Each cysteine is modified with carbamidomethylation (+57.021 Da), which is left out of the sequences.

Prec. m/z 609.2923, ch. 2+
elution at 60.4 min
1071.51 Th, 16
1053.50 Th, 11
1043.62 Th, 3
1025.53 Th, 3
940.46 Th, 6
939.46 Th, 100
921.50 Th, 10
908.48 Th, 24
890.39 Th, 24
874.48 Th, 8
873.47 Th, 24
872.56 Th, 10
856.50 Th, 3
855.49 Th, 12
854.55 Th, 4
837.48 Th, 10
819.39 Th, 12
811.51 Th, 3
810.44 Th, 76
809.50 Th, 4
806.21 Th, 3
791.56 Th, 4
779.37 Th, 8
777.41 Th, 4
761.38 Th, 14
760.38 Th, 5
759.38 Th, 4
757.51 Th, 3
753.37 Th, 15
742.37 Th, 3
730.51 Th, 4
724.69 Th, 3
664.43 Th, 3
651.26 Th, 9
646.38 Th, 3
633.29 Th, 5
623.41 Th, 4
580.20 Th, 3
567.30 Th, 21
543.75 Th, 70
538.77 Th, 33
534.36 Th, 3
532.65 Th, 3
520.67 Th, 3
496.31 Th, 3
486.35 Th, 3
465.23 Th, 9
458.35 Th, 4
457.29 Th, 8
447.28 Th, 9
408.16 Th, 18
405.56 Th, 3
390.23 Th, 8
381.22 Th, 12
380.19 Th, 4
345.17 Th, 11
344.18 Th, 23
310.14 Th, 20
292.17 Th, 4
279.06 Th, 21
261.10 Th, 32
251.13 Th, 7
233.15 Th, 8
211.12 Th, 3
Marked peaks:
  310.14 y2 +YK
  381.22 y3 +A
  567.30 y4 +W
  753.37 y5 +W
  810.44 y6 +G
  939.46 y7 +E
  538.77 y8 2+ +H
  279.06 b2 +[+27.9949]-IH
  408.16 b3 +E
  465.23 b4 +G
  651.26 b5 +W
  837.48 b6 +W
  908.48 b7 +A
  1071.51 b8 +Y
  292.17 y2-H2O
  921.50 y7-H2O
  261.10 b2-H2O
  390.23 b3-H2O
  447.28 b4-H2O
  633.29 b5-H2O
  819.39 b6-H2O
  890.39 b7-H2O
  1053.50 b8-H2O
  251.13 a2
  380.19 a3
  811.51 y6 isotope
  940.46 y7 isotope
Match: [+27.9949]-IHEGWWAYK (confidence 90%)
PTMs: formylation on the N-terminus | Formula: C60H76N14O14 | Cleavages seen: 8 of 8 | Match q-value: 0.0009 | Precursor neutral mass: 1216.570 Da | Order not shown by the fragments: none

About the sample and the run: The study's record names Mus musculus and Rattus norvegicus. Conditions of this sample: material: brain membrane fraction; treatment: affinity purification with anti-NRX1-3; method: Orbitrap Elite, CID top10. Protease for the digest: trypsin. Acquired with CID fragmentation. The fragment scans are low resolution (about ±0.5 m/z).